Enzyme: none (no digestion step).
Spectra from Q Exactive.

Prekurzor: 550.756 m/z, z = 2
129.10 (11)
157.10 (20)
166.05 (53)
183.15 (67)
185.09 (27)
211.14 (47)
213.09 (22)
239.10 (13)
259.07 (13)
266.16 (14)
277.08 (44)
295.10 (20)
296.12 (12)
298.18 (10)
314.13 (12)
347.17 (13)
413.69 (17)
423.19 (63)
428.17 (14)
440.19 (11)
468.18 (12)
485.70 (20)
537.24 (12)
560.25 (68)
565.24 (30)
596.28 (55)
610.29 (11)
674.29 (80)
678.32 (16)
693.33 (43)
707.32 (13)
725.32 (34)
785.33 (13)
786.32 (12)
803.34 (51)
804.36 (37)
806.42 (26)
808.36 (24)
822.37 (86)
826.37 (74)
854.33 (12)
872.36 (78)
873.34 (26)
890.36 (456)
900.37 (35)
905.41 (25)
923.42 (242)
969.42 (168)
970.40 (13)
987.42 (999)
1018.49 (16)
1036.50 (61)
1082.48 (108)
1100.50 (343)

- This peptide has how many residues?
  Its length is 9 residues.

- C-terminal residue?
  That is methionine (M).

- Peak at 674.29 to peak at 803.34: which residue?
  For a gap of 129.05, the match is glutamate (E), with residue mass 129.04.

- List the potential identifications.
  {"LPSENHKEM[+15.9949]": "secure"}

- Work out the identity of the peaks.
  * 166.05 = y1
* 295.10 = y2
* 423.19 = y3
* 560.25 = y4
* 674.29 = y5
* 803.34 = y6
* 890.36 = y7
* 987.42 = y8
* 211.14 = b2
* 298.18 = b3
* 678.32 = b6
* 806.42 = b7
* 277.08 = y2-H2O
* 610.29 = y5-CH4SO
* 785.33 = y6-H2O
* 826.37 = y7-CH4SO
* 872.36 = y7-H2O
* 873.34 = y7-NH3
* 923.42 = y8-CH4SO
* 969.42 = y8-H2O
* 970.40 = y8-NH3
* 485.70 = y8-NH3++
* 183.15 = a2
* 1100.50 = p
* 157.10 = internal PS-CO
* 185.09 = internal PS
* 266.16 = internal HK
* 296.12 = internal PSE-H2O
* 314.13 = internal PSE
* 428.17 = internal PSEN
* 468.18 = internal SENH
* 565.24 = internal PSENH
* 693.33 = internal PSENHK

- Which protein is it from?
  Mitochondrial import receptor subunit TOM34 (TOMM34, Q15785), residues 161 to 169.

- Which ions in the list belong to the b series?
  b2, b3, b6 and b7.

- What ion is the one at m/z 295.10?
  m/z 295.10 = y2; the last 2 residues (EM), charge 1+.

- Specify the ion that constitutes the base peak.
  m/z 987.42 is identified as y8, representing the last 8 residues (PSENHKEM), charge 1+.